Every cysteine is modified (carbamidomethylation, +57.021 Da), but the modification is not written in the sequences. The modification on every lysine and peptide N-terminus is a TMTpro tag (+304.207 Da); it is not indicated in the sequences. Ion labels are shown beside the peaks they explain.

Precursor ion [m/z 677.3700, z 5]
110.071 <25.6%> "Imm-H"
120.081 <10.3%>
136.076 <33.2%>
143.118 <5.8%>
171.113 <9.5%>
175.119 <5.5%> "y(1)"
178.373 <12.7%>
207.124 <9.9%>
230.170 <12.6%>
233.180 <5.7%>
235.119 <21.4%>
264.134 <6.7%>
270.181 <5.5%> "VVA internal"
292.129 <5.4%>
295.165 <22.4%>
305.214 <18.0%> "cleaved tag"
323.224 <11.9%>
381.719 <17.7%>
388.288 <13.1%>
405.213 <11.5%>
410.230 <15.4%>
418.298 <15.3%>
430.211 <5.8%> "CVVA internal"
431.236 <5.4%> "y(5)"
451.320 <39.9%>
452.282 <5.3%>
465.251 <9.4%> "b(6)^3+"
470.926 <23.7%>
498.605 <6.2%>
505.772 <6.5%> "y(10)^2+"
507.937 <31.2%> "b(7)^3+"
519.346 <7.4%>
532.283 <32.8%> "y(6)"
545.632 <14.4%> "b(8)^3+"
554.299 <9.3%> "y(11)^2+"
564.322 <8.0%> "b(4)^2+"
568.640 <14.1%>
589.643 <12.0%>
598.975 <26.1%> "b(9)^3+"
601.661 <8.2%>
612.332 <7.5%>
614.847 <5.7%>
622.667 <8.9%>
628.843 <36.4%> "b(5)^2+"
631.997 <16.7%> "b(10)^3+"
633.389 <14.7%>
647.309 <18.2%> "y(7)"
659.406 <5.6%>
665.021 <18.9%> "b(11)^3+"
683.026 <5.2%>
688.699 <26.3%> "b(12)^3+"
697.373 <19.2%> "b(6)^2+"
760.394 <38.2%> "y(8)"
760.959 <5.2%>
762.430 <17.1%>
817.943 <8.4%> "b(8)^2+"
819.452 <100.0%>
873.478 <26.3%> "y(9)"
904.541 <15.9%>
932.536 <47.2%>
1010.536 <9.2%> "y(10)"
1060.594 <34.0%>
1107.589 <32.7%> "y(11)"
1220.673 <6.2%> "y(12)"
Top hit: KTCEEHQLCVVAVLPHILDTGAAGR
Match confidence: 0.99
Precursor mass error: -0.3 ppm
Organism: Mus musculus
Precursor neutral mass: 3381.814 Da

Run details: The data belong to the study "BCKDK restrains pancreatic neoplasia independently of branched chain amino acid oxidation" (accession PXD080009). Sampled organism(s): Mus musculus. Pancreas ground under liquid nitrogen, lysed with SDC, S-trap tryptic digestion, TMTpro 16-plex labelling, Fe-NTA phosphopeptide enrichment, nanoLC Orbitrap Fusion Lumos with FAIMS, DDA hrMS2. The sample: material: pancreas tissue; extract: phosphopeptide enrichment (Fe-NTA). enzyme=trypsin. Spectra were acquired by HCD fragmentation; the instrument was Orbitrap Fusion Lumos.